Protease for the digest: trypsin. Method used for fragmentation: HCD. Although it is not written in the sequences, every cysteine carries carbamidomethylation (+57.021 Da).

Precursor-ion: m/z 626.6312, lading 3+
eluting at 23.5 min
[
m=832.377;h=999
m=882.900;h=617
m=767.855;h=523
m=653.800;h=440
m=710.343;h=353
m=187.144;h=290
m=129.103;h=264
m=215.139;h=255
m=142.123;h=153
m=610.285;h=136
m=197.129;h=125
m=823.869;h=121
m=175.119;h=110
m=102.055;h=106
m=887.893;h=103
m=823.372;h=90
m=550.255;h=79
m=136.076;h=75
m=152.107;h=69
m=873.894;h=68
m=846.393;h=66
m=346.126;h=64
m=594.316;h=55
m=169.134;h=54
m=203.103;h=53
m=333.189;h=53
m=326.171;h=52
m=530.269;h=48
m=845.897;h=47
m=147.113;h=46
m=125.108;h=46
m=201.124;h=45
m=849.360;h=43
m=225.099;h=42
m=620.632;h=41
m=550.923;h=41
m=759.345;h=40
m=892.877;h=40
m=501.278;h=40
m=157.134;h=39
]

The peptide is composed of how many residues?
It contains 16 residues.

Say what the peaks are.
102.055 -> immonium E; 175.119 -> y1; 187.144 -> a2; 197.129 -> b2-H2O; 201.124 -> internal LS; 215.139 -> b2; 326.171 -> b3-H2O; 333.189 -> y3; 346.126 -> internal TED; 530.269 -> y9++; 610.285 -> y10++; 620.632 -> parent-H2O+++; 653.800 -> y11++; 710.343 -> y12++; 759.345 -> y13-NH3++; 767.855 -> y13++; 823.372 -> y14-H2O++; 823.869 -> y14-NH3++; 832.377 -> y14++; 873.894 -> y15-H2O++; 882.900 -> y15++

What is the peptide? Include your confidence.
* LTEDLSCQRQNAESAR: 99%

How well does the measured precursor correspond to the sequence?
The theoretical m/z is 626.6305, which gives an error of +1.1 ppm.

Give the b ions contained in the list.
b2.